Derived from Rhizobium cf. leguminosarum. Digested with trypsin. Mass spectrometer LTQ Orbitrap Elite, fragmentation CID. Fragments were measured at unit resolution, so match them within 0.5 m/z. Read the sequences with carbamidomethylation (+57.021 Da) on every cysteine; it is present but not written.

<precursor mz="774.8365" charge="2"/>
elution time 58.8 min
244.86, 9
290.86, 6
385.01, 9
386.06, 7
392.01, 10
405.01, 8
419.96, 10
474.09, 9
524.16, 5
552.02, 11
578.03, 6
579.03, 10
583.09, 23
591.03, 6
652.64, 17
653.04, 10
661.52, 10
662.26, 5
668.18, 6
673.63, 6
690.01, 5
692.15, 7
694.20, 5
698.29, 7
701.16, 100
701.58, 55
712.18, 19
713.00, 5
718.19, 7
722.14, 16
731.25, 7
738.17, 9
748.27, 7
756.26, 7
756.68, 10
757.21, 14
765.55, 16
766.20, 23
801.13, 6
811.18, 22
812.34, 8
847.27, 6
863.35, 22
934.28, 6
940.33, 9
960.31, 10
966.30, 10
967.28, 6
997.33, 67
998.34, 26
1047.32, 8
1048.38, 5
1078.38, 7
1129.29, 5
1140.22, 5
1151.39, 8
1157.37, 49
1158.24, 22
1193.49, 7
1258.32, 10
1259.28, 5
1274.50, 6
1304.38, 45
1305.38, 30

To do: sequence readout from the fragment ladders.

The precursor at m/z 774.8365 with charge 2+ has a neutral mass of 1547.658 Da.

Take water plus a proton (19.018) as the start and read the y series from the C-terminus:
y? 419.96: +400.94 = an open gap
y? 583.09: +163.13 = Y
y? 712.18: +129.09 = E
y? 811.18: +99.00 = V
y? 940.33: +129.15 = E
y? 997.33: +57.00 = G
y? 1157.37: +160.04 = C(+57.02)
y? 1304.38: +147.01 = F
The whole peptide (MH+) lies 244.29 above the last y ion, matching a gap that fits D + E, or F + P, or L/I + M, or M(+15.99) + P (order open)

b ladder (N-terminus first), start = proton (1.007):
b2 244.86: +243.85 = a gap that fits D + E, or F + P, or L/I + M, or M(+15.99) + P (order open)
b3 392.01: +147.15 = F
b4 552.02: +160.01 = C(+57.02)
b? 738.17: +186.15 = a gap that fits W, or A + D, or E + G, or S + V (order open)
b? 966.30: +228.13 = a gap that fits D + L/I, or E + V, or M + P, or N + N (order open)
b? 1129.29: +162.99 = Y
b? 1258.32: +129.03 = E
From the last b ion to the whole peptide (MH+, less water): 272.34 = an open gap

These singly charged ions give only part of the sequence: [243.85 Da]FCGEVEYE[272.34 Da].

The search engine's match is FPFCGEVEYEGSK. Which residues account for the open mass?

FP accounts for the 243.85 gap (calc. 244.121).
GSK accounts for the 272.34 gap (calc. 272.148).
Total: 1547.660 Da calculated, 1547.658 Da from the precursor.

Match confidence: confident
Assigned peaks: 244.86 is b2, 392.01 is b3, 419.96 is y4, 524.16 is a4, 552.02 is b4, 579.03 is y10^2, 583.09 is y5, 591.03 is b5-H2O, 652.64 is y11^2, 692.15 is y12-H2O^2, 694.20 is y6-H2O, 701.16 is y12^2, 712.18 is y6, 713.00 is y6 M+1, 738.17 is b6, 765.55 is prec-H2O^2, 811.18 is y7, 812.34 is y7 M+1, 940.33 is y8, 966.30 is b8, 967.28 is b8 M+1, 997.33 is y9, 998.34 is y9 M+1, 1129.29 is b9, 1140.22 is y10-NH3, 1157.37 is y10, 1158.24 is y10 M+1, 1258.32 is b10, 1259.28 is b10 M+1, 1304.38 is y11, 1305.38 is y11 M+1